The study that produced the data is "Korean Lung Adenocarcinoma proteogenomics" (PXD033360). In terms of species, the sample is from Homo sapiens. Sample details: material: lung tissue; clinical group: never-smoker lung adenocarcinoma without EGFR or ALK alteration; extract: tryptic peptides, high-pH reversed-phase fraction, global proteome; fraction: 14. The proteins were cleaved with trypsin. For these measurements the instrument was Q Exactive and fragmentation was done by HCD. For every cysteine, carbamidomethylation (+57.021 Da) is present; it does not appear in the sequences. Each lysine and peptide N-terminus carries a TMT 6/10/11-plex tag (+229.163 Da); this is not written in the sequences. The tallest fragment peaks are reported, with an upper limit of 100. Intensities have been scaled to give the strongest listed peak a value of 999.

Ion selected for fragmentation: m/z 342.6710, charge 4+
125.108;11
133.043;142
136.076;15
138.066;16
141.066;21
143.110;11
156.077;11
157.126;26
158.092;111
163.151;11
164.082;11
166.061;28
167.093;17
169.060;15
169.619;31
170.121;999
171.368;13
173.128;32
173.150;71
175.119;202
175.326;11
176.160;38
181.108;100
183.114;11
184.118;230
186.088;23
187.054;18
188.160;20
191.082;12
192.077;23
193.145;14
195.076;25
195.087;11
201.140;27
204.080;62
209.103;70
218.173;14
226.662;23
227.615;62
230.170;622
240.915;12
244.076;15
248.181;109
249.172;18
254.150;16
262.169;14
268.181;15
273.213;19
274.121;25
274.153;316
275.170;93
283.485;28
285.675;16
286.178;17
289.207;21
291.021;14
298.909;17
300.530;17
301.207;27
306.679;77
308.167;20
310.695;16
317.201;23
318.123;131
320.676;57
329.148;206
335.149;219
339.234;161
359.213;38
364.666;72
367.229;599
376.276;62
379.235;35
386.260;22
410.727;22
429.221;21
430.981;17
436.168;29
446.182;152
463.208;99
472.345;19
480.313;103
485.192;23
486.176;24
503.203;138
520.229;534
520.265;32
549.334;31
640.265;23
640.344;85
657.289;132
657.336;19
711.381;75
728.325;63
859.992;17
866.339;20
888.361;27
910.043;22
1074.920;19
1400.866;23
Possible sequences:
1. HLCAHGQCR, probability 0.99
PTMs: only the fixed ones; Formula: C52[13C]4H91N20[15N]O15S2; Theoretical neutral mass: 1366.6549 Da; Precursor error: -0.0 ppm; Explained intensity: 60%; Cleavages seen: 8 of 8; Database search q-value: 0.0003; Measured neutral mass: 1366.655 Da
Matched peaks:
mz,ion
133.043,immonium C(cam)
158.092,y_1-NH3
167.093,HG-CO internal
175.119,y_1
181.108,AH-CO internal
184.118,b_1 2+
186.088,GQ internal
195.087,HG internal
209.103,AH internal
230.170,intact tag
274.121,LC internal
283.485,b_5 3+
318.123,y_2-NH3
320.676,b_3 2+
329.148,y_5 2+
335.149,y_2
339.234,a_1
364.666,y_6 2+
367.229,b_1
436.168,y_7-NH3 2+
446.182,y_3-NH3
463.208,y_3
480.313,b_2
503.203,y_4-NH3
520.229,y_4
640.265,y_5-NH3
640.344,b_3
657.289,y_5
711.381,b_4
728.325,y_6
888.361,y_7